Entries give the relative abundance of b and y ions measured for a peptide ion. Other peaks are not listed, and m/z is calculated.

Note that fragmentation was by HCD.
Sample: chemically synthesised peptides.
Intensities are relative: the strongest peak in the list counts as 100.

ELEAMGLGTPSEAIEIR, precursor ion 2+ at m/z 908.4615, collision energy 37
ion at 175.119, 45.0 "y1" | ion at 243.134, 40.0 "b2"
ion at 288.203, 49.0 "y2" | ion at 372.177, 24.0 "b3"
ion at 417.246, 10.0 "y3" | ion at 443.214, 10.0 "b4"
ion at 457.751, 3.0 "y8++" | ion at 530.330, 6.0 "y4"
ion at 601.367, 30.0 "y5" | ion at 631.276, 4.0 "b6"
ion at 730.409, 6.0 "y6" | ion at 817.441, 7.0 "y7"
ion at 914.494, 100.0 "y8" | ion at 1015.542, 18.0 "y9"
ion at 1072.563, 95.0 "y10" | ion at 1185.647, 20.0 "y11"
ion at 1242.669, 68.0 "y12" | ion at 1373.709, 21.0 "y13"
ion at 1444.746, 11.0 "y14"

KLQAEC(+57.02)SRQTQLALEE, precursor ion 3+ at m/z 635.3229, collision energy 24
ion at 148.060, 34.0 "y1" | ion at 277.103, 16.0 "y2"
ion at 390.187, 6.0 "y3" | ion at 461.224, 3.0 "y4"
ion at 551.277, 1.0 "b9++" | ion at 601.801, 2.0 "b10++"
ion at 665.830, 20.0 "b11++" | ion at 722.372, 35.0 "b12++"
ion at 757.891, 100.0 "b13++" | ion at 814.433, 81.0 "b14++"
ion at 878.954, 50.0 "b15++"

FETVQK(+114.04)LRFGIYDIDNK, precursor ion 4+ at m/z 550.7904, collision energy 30
ion at 147.113, 17.0 "y1" | ion at 245.137, 7.0 "y4++"
ion at 261.156, 64.0 "y2" | ion at 277.118, 60.0 "b2"
ion at 376.183, 56.0 "y3" | ion at 378.166, 26.0 "b3"
ion at 384.182, 15.0 "y6++" | ion at 440.724, 3.0 "y7++"
ion at 477.234, 5.0 "b4" | ion at 489.267, 56.0 "y4"
ion at 604.294, 100.0 "y5" | ion at 605.293, 28.0 "b5"
ion at 608.332, 3.0 "y14+++" | ion at 620.820, 14.0 "y10++"
ion at 642.014, 4.0 "y15+++" | ion at 660.857, 13.0 "b10++"
ion at 677.362, 27.0 "y11++" | ion at 717.399, 23.0 "b11++"
ion at 767.357, 44.0 "y6" | ion at 798.431, 21.0 "y12++"
ion at 798.930, 17.0 "b12++" | ion at 847.431, 5.0 "b6"
ion at 856.444, 17.0 "b13++" | ion at 862.460, 30.0 "y13++"
ion at 1320.706, 4.0 "b10"

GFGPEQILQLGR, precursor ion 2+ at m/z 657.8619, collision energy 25
ion at 175.119, 4.0 "y1" | ion at 205.097, 6.0 "b2"
ion at 232.140, 23.0 "y2" | ion at 262.119, 5.0 "b3"
ion at 345.224, 21.0 "y3" | ion at 473.283, 25.0 "y4"
ion at 488.214, 4.0 "b5" | ion at 527.306, 57.0 "y9++"
ion at 555.817, 100.0 "y10++" | ion at 586.367, 45.0 "y5"
ion at 616.273, 6.0 "b6" | ion at 629.351, 6.0 "y11++"
ion at 699.451, 27.0 "y6" | ion at 729.357, 9.0 "b7"
ion at 827.510, 17.0 "y7" | ion at 842.441, 7.0 "b8"
ion at 956.552, 6.0 "y8" | ion at 970.499, 6.0 "b9"
ion at 1053.605, 8.0 "y9" | ion at 1083.583, 6.0 "b10"
ion at 1110.627, 14.0 "y10" | ion at 1140.605, 1.0 "b11"

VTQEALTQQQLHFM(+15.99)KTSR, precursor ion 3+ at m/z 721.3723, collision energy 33
ion at 175.119, 24.0 "y1" | ion at 201.123, 44.0 "b2"
ion at 262.151, 6.0 "y2" | ion at 329.182, 5.0 "b3"
ion at 363.199, 16.0 "y3" | ion at 458.225, 13.0 "b4"
ion at 461.732, 12.0 "y7++" | ion at 491.294, 12.0 "y4"
ion at 529.262, 4.0 "b5" | ion at 582.303, 5.0 "y9++"
ion at 638.329, 29.0 "y5" | ion at 646.332, 19.0 "y10++"
ion at 710.362, 21.0 "y11++" | ion at 760.886, 100.0 "y12++"
ion at 817.428, 59.0 "y13++" | ion at 852.946, 74.0 "y14++"
ion at 917.467, 84.0 "y15++" | ion at 922.456, 39.0 "y7"
ion at 981.497, 26.0 "y16++" | ion at 1032.021, 12.0 "y17++"
ion at 1035.540, 18.0 "y8" | ion at 1163.599, 17.0 "y9"
ion at 1291.658, 14.0 "y10"

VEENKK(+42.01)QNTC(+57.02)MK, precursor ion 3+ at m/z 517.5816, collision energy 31
ion at 147.113, 13.0 "y1" | ion at 229.118, 43.0 "b2"
ion at 278.153, 11.0 "y2" | ion at 358.161, 2.0 "b3"
ion at 385.706, 1.0 "b6++" | ion at 438.184, 13.0 "y3"
ion at 476.223, 3.0 "y7++" | ion at 539.232, 13.0 "y4"
ion at 540.270, 24.0 "y8++" | ion at 597.292, 38.0 "y9++"
ion at 600.299, 1.0 "b5" | ion at 661.813, 76.0 "y10++"
ion at 726.334, 100.0 "y11++" | ion at 781.333, 28.0 "y6"
ion at 951.439, 32.0 "y7" | ion at 1079.534, 5.0 "y8"
ion at 1193.577, 1.0 "y9"

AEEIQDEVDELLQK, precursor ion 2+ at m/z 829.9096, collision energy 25
ion at 147.113, 10.0 "y1" | ion at 201.087, 49.0 "b2"
ion at 275.171, 21.0 "y2" | ion at 330.130, 100.0 "b3"
ion at 388.255, 25.0 "y3" | ion at 443.214, 43.0 "b4"
ion at 501.340, 10.0 "y4" | ion at 571.272, 14.0 "b5"
ion at 608.806, 13.0 "y10++" | ion at 630.382, 9.0 "y5"
ion at 665.348, 19.0 "y11++" | ion at 686.299, 8.0 "b6"
ion at 729.870, 9.0 "y12++" | ion at 745.409, 37.0 "y6"
ion at 844.477, 28.0 "y7" | ion at 914.410, 12.0 "b8"
ion at 973.520, 36.0 "y8" | ion at 1088.547, 83.0 "y9"
ion at 1216.606, 81.0 "y10" | ion at 1329.690, 22.0 "y11"